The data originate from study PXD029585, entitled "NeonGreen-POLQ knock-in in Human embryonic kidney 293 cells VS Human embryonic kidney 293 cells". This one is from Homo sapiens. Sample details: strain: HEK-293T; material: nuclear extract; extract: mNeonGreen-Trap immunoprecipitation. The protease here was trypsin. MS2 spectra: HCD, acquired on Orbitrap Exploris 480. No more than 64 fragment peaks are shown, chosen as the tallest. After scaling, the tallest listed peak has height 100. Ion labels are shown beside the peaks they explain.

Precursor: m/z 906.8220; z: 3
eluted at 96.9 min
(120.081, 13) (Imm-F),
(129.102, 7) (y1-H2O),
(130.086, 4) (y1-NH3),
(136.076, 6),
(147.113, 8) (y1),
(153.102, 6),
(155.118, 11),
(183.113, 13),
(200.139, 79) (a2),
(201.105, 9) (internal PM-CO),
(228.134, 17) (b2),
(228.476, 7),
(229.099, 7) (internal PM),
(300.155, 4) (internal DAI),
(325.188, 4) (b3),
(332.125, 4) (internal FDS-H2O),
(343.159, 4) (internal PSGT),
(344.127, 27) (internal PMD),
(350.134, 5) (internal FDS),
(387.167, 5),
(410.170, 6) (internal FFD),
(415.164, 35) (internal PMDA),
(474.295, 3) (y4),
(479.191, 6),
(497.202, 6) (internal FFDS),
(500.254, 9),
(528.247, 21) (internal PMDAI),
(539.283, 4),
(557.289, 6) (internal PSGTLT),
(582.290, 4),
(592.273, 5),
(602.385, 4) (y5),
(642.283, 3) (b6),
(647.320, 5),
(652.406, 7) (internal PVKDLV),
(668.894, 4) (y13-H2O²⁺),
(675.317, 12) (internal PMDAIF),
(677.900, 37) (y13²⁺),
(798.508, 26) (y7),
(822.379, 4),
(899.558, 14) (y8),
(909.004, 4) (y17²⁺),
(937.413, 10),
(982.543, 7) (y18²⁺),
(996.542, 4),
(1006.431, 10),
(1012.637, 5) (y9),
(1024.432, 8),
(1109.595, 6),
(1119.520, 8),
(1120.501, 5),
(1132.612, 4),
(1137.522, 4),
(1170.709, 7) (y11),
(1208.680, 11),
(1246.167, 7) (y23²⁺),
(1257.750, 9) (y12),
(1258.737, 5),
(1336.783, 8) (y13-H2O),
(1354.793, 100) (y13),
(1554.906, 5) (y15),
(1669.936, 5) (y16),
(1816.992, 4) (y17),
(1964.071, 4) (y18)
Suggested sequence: NLPMDAIFFDSIPSGTLTPVKDLVK
How sure: 0.99
Elemental formula: C125H200N28O37S
Theoretical neutral mass: 2717.4350 Da
Precursor mass error: +3.4 ppm
Share of listed intensity explained: 77%
Bond coverage: 16 of 24
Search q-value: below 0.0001
From protein: Mis18-binding protein 1 (MIS18BP1, Q6P0N0)
Protein positions: 23-47
Organism: Homo sapiens
Precursor neutral mass: 2717.444 Da
Residues the ladder does not order: N1-L2, M4-A6, S11-I12, G15-T16, P19-V20, D22-V24